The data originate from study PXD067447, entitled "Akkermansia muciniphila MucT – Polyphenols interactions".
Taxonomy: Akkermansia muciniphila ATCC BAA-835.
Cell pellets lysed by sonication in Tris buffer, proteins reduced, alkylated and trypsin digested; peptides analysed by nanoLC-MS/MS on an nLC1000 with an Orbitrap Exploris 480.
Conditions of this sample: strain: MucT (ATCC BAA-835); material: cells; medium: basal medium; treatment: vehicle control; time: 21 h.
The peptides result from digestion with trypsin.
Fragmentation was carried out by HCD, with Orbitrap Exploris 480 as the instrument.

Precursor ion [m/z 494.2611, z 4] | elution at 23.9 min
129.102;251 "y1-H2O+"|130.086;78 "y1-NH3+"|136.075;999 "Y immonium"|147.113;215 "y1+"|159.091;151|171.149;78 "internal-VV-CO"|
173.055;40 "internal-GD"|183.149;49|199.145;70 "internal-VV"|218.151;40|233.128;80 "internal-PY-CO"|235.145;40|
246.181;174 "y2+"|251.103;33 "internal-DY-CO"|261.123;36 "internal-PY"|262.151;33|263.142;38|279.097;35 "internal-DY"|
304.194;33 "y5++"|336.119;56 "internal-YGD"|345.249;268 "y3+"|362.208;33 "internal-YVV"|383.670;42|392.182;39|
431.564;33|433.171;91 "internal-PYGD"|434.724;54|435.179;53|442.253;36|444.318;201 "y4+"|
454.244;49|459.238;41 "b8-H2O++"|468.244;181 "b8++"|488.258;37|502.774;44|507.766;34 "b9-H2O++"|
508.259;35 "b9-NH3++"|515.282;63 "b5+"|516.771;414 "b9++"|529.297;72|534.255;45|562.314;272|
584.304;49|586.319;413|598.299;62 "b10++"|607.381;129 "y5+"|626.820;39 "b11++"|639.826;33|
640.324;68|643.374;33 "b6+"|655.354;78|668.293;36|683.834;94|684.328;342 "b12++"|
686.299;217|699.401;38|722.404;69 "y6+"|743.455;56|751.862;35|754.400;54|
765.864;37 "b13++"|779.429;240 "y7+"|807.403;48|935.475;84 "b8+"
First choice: KGSLEKYEPYGDYVVVK
Chance of being right: 99%
Also possible: -
Chemical formula: C92H140N20O28
Calculated mass: 1973.0146 Da
Mass error: +0.4 ppm
Matched intensity: 66%
Cleavages seen: 11 of 16
Measured neutral mass: 1973.015 Da